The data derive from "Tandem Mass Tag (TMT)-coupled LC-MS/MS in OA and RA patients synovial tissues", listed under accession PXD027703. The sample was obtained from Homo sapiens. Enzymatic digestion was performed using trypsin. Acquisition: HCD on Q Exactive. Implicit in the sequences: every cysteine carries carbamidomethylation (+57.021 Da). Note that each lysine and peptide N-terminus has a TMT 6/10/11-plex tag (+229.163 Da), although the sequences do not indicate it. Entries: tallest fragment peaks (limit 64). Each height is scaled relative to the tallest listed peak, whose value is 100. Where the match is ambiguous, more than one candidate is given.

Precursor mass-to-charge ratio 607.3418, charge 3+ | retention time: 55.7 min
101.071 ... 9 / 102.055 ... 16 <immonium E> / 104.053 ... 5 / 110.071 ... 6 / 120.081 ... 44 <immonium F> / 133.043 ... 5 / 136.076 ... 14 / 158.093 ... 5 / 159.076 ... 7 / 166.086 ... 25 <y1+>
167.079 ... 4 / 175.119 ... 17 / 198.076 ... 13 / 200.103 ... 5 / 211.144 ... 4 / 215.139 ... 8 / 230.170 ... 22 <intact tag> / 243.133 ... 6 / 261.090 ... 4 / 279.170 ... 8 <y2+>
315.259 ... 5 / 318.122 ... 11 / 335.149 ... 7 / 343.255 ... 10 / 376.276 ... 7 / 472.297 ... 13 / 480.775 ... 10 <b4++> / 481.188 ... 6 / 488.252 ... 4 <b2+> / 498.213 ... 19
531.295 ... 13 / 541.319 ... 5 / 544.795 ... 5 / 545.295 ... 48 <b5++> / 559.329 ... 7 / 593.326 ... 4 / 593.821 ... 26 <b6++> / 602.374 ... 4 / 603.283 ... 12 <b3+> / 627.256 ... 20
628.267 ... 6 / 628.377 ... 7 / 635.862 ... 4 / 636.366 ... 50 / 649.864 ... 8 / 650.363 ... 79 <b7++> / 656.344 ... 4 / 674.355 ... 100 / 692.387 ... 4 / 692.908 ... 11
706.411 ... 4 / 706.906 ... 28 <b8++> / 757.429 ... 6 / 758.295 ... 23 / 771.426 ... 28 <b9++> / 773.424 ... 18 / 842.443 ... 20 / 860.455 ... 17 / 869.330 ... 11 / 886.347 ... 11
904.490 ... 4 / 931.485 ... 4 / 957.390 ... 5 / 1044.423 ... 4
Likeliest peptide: EEDKEPLIELF
How sure: high, 99%
Other contenders: none
Mods: only the fixed ones; Monoisotopic mass: 1819.0021 Da; Share of listed intensity explained: 38%; Backbone bonds with an ion: 9 of 10; Species: Homo sapiens; Precursor neutral mass: 1819.004 Da; Specificity: one end was not made by the enzyme